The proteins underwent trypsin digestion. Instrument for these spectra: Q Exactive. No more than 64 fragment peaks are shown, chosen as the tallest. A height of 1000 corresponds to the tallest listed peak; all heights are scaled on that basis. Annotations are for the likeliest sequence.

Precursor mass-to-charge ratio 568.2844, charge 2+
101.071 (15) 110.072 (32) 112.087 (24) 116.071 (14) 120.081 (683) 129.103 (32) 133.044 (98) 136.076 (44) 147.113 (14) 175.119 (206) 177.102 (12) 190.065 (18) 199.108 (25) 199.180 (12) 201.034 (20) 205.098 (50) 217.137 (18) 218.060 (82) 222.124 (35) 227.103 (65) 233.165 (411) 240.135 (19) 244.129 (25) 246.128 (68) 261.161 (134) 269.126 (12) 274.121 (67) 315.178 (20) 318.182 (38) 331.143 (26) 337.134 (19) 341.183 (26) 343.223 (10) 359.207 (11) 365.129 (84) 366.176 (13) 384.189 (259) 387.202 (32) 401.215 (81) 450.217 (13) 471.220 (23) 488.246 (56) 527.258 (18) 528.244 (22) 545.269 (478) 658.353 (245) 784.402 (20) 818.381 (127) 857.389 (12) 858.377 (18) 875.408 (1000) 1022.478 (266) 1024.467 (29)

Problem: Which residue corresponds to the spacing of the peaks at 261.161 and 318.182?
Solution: The spacing comes out at 57.021. That corresponds to glycine (G), residue mass 57.021.

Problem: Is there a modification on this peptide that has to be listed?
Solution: Yes. Reportable: carbamidomethylation on C4.

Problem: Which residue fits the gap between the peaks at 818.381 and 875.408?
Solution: With a residue mass of 57.021, glycine (G) matches the gap of 57.027.

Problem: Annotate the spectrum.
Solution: 175.119 y1 +R, 401.215 y3 +PE, 488.246 y4 +S, 545.269 y5 +G, 658.353 y6 +I, 818.381 y7 +C(+57.02), 875.408 y8 +G, 1022.478 y9 +F, 261.161 b2 +IF, 318.182 b3 +G, 384.189 y3-NH3, 471.220 y4-NH3, 527.258 y5-H2O, 528.244 y5-NH3, 857.389 y8-H2O, 858.377 y8-NH3, 233.165 a2, 177.102 int. FG-CO, 190.065 int. GC(+57.02)-CO, 199.108 int. PE-CO, 205.098 int. FG, 218.060 int. GC(+57.02), 227.103 int. PE, 246.128 int. C(+57.02)I-CO, 274.121 int. C(+57.02)I, 331.143 int. GC(+57.02)I, 365.129 int. FGC(+57.02), 112.087 R-NH3 immonium, 120.081 F immonium, 133.044 C(cam) immonium

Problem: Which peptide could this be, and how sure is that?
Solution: IFGC(+57.02)IGSPER
Confidence: 0.99

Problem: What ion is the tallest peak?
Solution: It is y8 at m/z 875.408: the last 8 residues (GCIGSPER), charge 1+.

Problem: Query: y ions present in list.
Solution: y1, y3, y4, y5, y6, y7, y8 and y9.

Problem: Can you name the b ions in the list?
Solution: b2 and b3.

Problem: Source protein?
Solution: Phosphoribosylformylglycinamidine synthase (TPHV1_270015, A0A0B7GUA7, Treponema phagedenis), residues 1184 to 1193 (not unique: other genes encoding it, 1).